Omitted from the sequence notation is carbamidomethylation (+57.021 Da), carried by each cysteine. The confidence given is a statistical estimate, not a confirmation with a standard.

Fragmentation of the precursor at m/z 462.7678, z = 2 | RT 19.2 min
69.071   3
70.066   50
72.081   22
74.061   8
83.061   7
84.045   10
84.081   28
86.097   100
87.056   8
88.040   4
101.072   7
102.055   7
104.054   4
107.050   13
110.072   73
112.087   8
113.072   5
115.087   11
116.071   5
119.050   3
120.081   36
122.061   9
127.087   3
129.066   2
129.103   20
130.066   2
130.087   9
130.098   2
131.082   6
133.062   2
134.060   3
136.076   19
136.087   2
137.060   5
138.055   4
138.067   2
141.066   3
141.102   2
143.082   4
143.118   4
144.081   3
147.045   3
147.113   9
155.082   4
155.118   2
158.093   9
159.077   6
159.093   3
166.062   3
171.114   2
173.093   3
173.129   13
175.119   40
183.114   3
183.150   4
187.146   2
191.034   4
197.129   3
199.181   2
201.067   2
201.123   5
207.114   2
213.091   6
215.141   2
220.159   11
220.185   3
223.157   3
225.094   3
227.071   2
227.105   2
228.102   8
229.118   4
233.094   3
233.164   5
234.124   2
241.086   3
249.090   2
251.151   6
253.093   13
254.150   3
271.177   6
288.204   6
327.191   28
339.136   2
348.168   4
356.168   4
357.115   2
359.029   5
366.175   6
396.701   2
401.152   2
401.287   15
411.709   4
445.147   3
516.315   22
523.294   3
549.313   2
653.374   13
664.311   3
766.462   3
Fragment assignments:
175.119: y1
288.204: y2
401.287: y3
516.315: y4
653.374: y5
327.191: y5^2
766.462: y6
159.077: b2
158.093: y1-NH3
271.177: y2-NH3
141.066: b2-H2O
254.150: b3-H2O
131.082: a2
86.097: immonium L/I
88.040: immonium D
110.072: immonium H
112.087: immonium R-NH3
Matches:
1. ASLHDILR 99%
Modified residues: none; Theoretical neutral mass: 923.5189 Da; Cleavages seen: 6 of 7; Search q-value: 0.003; Source protein: Glycogen phosphorylase (GPH1, P06738); Position in protein: 361-368; Residues whose order the peaks leave open: A1-S2

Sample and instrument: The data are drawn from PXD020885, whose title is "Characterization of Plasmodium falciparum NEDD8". The sample is from Saccharomyces cerevisiae. Anti-HA immunoprecipitation from yeast lysates; eluates run briefly into a 12% SDS-PAGE gel, single band excised, reduced, alkylated and trypsin digested in-gel, C18 ZipTip desalted; LC-MS/MS on a Q Exactive HF with HCD fragmentation. Digestion: trypsin. Mass spectrometer Q Exactive HF, fragmentation HCD.